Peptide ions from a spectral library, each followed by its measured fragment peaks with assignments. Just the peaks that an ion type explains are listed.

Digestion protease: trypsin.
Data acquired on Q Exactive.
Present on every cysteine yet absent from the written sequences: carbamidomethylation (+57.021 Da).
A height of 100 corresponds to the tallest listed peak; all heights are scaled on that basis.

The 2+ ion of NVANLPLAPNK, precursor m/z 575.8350
{129.103, 35} "y1-H2O"|{130.087, 6} "y1-NH3"|{141.103, 20} "internal AP-CO"|
{143.119, 11} "internal VA-CO"|{147.113, 6} "y1"|{169.098, 21} "internal AP"|
{171.114, 4} "internal VA"|{183.150, 7} "internal LP-CO"|{186.089, 15} "internal AN"|
{186.124, 100} "a2"|{211.145, 12} "internal LP"|{212.104, 15} "internal PN"|
{214.119, 33} "b2"|{244.129, 4} "y2-NH3"|{261.157, 14} "y2"|
{282.182, 16} "internal PLA"|{285.157, 14} "b3"|{299.171, 7} "internal ANL"|
{341.181, 9} "y3-NH3"|{358.210, 71} "y3"|{396.227, 5} "internal ANLP"|
{429.247, 21} "y4"|{639.384, 43} "y6"|{866.509, 5} "y8"|
{937.552, 9} "y9"
Match confidence: secure

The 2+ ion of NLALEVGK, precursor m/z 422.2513
{102.055, 6} "immonium E"|{129.103, 38} "y1-H2O"|{130.086, 18} "y1-NH3"|
{147.113, 23} "y1"|{157.134, 35} "internal LA-CO"|{185.129, 47} "internal LA"|
{186.123, 15} "y2-H2O"|{200.140, 100} "a2"|{204.135, 67} "y2"|
{211.108, 10} "b2-NH3"|{215.140, 10} "internal LE-CO"|{228.135, 24} "b2"|
{243.134, 14} "internal LE"|{299.172, 4} "b3"|{303.203, 54} "y3"|
{314.172, 30} "internal ALE"|{413.241, 5} "internal ALEV"|{414.235, 22} "y4-H2O"|
{432.246, 18} "y4"|{545.329, 27} "y5"
Match confidence: probable
Also possible: NLAIEVGK (outside chance)

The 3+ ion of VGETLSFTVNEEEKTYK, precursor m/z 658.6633
{102.056, 42} "immonium E"|{120.081, 60} "immonium F"|{129.103, 100} "a2"|
{130.087, 31} "y1-NH3"|{136.076, 36} "immonium Y"|{147.113, 37} "y1"|
{157.098, 51} "b2"|{159.078, 15} "internal GE-CO"|{173.129, 27} "internal LS-CO"|
{187.072, 44} "internal GE"|{187.145, 47} "internal TL-CO"|{201.124, 19} "internal LS"|
{207.114, 42} "internal SF-CO"|{215.140, 19} "internal TL"|{235.107, 17} "internal SF"|
{258.145, 12} "a3"|{270.110, 36} "internal GET-H2O"|{288.120, 39} "internal GET"|
{310.177, 12} "y2"|{318.146, 22} "internal SFT-H2O"|{336.155, 12} "internal SFT"|
{411.227, 21} "y3"|{539.321, 17} "y4"|{668.360, 17} "y5"|
{797.401, 13} "y6"|{1023.466, 21} "y8-NH3"|{1040.499, 46} "y8"|
{1139.549, 25} "y9"|{1240.608, 16} "y10"|{1474.696, 18} "y12"
Match confidence: secure